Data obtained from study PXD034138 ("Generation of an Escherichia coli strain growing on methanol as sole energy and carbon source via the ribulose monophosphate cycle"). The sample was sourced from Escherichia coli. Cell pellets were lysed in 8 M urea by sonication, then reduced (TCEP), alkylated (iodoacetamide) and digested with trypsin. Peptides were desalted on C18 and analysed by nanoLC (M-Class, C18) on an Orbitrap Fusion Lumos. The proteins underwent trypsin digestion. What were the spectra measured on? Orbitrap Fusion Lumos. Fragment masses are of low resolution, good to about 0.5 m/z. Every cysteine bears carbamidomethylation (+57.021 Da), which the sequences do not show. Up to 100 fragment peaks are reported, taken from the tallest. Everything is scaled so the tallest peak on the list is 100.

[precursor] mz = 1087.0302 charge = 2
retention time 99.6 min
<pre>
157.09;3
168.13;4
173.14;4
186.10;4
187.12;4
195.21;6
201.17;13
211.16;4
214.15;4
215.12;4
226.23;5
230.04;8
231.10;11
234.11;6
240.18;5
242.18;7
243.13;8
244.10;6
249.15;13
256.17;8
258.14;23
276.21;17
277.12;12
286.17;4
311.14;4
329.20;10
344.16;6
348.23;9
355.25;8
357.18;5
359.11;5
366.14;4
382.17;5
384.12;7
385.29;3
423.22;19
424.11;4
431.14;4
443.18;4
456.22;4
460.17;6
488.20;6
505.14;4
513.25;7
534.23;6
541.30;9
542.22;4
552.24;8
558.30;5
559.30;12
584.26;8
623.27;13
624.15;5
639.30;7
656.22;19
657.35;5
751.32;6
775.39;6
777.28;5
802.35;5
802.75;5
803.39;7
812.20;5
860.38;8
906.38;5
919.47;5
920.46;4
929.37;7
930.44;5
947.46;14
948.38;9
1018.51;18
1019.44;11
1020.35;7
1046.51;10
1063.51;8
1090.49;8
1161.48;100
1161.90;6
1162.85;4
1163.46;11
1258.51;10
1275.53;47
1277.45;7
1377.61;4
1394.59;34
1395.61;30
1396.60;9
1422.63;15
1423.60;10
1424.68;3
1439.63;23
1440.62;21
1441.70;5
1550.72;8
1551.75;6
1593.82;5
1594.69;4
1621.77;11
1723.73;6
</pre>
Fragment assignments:
mz,ion
276.21,y2
423.22,y3
552.24,y4
623.27,y5
751.32,y6
256.17,b3
541.30,b5
656.22,b6
803.39,b7
860.38,b8
947.46,b9
1046.51,b10
1161.48,b11
1275.53,b12
1422.63,b13
1550.72,b14
1621.77,b15
258.14,y2-18
534.23,y4-18
639.30,b6-17
929.37,b9-18
1258.51,b12-17
357.18,a4
513.25,a5
775.39,a7
919.47,a9
1018.51,a10
1394.59,a13
1593.82,a15
424.11,y3 M+1
542.22,b5 M+1
624.15,y5 M+1
948.38,b9 M+1
1423.60,b13 M+1
1551.75,b14 M+1
Possible sequences: {"AAIERDFGSVDNFKAEFEK": "near certain"}
Modified residues: none
Theoretical neutral mass: 2172.0487 Da
Error: -1.3 ppm
Bond coverage: 14 of 18
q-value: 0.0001
Source protein: Superoxide dismutase [Mn] (sodA, P66828)
Residues: 101-119
Species: Escherichia coli
Precursor neutral mass: 2172.046 Da
Residues whose order the peaks leave open: A1-I3, E4-R5, E18-K19